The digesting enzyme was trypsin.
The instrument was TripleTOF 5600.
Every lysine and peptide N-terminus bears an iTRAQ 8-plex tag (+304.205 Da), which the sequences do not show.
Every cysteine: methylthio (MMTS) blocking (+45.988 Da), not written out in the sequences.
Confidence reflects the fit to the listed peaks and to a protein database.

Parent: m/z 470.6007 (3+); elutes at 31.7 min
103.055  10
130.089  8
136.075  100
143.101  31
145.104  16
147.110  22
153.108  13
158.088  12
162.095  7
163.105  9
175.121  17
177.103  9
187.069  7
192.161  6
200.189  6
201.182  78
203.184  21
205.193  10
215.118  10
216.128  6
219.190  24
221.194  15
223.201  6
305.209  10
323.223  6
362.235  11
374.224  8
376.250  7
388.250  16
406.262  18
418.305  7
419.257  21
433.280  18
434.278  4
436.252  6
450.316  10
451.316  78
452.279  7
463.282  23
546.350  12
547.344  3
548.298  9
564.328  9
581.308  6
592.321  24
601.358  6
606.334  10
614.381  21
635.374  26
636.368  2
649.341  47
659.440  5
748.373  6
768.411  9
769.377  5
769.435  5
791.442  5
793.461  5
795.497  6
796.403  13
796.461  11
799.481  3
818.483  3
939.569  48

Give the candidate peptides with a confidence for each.
TGEGFYK
Confidence in the match: very strong, 99%

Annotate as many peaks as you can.
451.32 → y1
614.38 → y2
818.48 → y4
406.26 → b1
463.28 → b2
592.32 → b3
649.34 → b4
796.40 → b5
564.33 → a3
136.08 → immonium Y

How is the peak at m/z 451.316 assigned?
m/z 451.316 represents y1, namely the last residue (K), charge 1+.

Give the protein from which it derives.
Hydroxyacyl-coenzyme A dehydrogenase, mitochondrial (HADH, Q16836), residues 306 to 312.

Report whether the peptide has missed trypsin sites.
None present.